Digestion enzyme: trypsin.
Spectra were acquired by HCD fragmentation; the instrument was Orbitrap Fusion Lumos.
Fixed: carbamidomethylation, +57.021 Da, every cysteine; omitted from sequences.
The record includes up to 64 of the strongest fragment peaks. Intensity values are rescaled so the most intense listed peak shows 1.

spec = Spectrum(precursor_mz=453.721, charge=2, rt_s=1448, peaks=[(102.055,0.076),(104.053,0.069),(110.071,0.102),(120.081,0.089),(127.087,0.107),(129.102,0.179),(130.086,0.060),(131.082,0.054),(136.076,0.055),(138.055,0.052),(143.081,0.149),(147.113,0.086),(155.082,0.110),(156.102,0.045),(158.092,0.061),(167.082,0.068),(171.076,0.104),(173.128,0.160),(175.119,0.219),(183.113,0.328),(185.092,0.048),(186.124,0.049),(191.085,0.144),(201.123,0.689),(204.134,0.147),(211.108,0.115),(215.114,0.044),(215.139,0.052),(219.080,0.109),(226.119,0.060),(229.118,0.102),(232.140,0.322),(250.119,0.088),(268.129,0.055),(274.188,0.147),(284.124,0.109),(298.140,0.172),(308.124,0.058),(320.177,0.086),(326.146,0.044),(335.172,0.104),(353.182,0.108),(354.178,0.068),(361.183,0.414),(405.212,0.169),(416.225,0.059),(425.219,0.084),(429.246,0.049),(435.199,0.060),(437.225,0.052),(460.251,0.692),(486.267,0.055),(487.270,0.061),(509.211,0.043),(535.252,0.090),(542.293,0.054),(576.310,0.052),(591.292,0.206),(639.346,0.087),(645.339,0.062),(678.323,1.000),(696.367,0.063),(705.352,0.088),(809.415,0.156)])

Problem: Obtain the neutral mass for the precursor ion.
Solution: 905.427 Da, from (m/z − 1.00728) × 2.

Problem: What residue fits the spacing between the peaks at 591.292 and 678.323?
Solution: The peaks are 87.031 apart, matching serine (S) with residue mass 87.032.

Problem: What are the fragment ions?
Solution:
a1	102.06
imm M	104.05
y1-NH3	158.09
y1	175.12
internal-SM-CO	191.09
a2	201.12
b2-H2O	211.11
y2-NH3	215.11
internal-SM	219.08
b2	229.12
y2	232.14
b3-H2O	298.14
y3	361.18
y4	460.25
y5	591.29
y6	678.32

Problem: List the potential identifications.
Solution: EVSMVEGR
Match probability: 0.99

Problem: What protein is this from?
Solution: EMILIN-2 (EMILIN2, Q9BXX0), residues 698 to 705.